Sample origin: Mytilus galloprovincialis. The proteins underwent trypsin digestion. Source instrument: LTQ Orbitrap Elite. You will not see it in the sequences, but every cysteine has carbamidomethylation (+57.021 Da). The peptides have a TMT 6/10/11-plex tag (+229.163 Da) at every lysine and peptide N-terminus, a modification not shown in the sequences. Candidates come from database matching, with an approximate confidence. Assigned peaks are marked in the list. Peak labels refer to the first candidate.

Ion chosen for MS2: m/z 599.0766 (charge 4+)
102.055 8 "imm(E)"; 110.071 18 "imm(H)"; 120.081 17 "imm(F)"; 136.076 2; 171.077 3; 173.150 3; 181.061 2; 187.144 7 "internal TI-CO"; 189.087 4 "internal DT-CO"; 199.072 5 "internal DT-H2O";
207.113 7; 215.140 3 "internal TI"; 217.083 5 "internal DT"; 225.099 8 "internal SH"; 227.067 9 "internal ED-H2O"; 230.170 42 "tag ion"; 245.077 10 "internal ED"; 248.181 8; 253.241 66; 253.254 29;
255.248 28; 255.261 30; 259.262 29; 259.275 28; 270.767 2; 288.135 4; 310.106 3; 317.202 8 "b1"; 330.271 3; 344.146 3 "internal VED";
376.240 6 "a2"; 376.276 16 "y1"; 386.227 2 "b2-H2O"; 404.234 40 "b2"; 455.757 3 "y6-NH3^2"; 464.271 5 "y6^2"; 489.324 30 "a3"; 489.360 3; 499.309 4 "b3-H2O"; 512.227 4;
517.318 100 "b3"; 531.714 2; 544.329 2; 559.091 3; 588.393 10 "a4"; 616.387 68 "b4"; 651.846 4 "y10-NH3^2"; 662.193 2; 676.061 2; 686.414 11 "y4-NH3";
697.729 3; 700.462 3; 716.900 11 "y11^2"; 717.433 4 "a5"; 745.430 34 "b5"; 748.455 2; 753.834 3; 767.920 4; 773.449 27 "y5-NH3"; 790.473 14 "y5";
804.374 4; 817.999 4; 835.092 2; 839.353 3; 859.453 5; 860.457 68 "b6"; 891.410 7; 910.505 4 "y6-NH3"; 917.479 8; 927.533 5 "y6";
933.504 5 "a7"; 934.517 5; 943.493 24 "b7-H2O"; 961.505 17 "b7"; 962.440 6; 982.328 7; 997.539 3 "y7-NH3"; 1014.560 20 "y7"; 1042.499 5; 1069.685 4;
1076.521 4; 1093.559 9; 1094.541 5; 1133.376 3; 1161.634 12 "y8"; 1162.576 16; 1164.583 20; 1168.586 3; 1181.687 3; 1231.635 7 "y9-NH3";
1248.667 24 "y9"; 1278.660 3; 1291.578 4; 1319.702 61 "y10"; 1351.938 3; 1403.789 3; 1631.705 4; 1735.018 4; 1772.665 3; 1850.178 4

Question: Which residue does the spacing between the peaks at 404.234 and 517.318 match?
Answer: Subtraction gives 113.084, which matches the residue mass of leucine or isoleucine (L/I) (113.084).

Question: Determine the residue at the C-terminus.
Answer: K (lysine).

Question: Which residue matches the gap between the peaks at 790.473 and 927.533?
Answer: Taking the difference yields 137.060, in agreement with histidine (H), residue mass 137.059.

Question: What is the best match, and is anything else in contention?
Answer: SSLVEDTIASFSHSGNRK
Confidence in the match: 0.99

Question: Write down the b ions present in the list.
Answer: b1, b2, b3, b4, b5, b6 and b7.

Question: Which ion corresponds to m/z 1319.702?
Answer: m/z 1319.702 is y10: the last 10 residues (ASFSHSGNRK), charge 1+.

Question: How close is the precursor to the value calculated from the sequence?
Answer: m/z (calc) = 599.0761; error = +0.9 ppm.